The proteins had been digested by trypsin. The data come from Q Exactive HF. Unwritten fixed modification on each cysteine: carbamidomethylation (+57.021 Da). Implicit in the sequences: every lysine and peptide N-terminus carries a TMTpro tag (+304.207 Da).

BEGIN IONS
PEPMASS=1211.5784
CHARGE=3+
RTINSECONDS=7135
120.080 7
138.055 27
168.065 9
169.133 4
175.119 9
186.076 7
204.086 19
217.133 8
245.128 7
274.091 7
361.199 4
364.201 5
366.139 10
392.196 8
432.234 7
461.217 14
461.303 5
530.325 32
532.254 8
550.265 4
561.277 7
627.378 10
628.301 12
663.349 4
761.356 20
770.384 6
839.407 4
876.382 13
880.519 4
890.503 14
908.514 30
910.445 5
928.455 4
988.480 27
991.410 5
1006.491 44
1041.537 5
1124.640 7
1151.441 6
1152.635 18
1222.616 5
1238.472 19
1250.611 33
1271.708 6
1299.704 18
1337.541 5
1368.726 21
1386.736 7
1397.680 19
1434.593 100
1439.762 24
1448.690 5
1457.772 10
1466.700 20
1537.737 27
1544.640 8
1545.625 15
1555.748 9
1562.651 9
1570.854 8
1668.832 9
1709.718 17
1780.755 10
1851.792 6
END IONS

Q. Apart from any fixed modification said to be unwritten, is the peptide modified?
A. Yes, the peptide bears phosphorylation on S3.

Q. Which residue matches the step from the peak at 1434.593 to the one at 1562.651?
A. The observed gap, 128.058, agrees with the residue mass of glutamine (Q), 128.059.

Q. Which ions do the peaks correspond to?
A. 175.119 y(1), 361.199 y(2), 432.234 y(3), 561.277 y(4), 761.356 y(6), 876.382 y(7), 991.410 y(8), 1151.441 y(9), 1238.472 y(10), 1337.541 y(11), 1434.593 y(12), 1562.651 y(13), 1709.718 y(14), 1780.755 y(15), 1851.792 y(16), 461.303 b(2), 628.301 b(3), 1006.491 b(7), 1250.611 b(9), 1397.680 b(10), 1555.748 b(12), 1668.832 b(13), 1544.640 y(13)-H2O, 1545.625 y(13)-NH3, 530.325 b(3)-H3PO4, 627.378 b(4)-H3PO4, 908.514 b(7)-H3PO4, 988.480 b(7)-H2O, 1152.635 b(9)-H3PO4, 1299.704 b(10)-H3PO4, 1386.736 b(11)-H3PO4, 1466.700 b(11)-H2O, 1457.772 b(12)-H3PO4, 1537.737 b(12)-H2O, 1570.854 b(13)-H3PO4, 1222.616 a(9), 217.133 internal PF-CO, 245.128 internal PF, 392.196 internal PFF, 550.265 internal PFFSA, 663.349 internal PFFSAI, 120.080 imm. F

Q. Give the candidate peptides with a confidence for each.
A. GVS(+79.97)PPPSPFFSAILAAFQPVSCDDAEEAWR 99%

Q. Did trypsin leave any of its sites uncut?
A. Missed sites: 0.

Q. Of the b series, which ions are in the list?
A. b2, b3, b7, b9, b10, b12 and b13.

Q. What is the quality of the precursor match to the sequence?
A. The m/z should be 1211.5746 in theory, so the error is +3.1 ppm.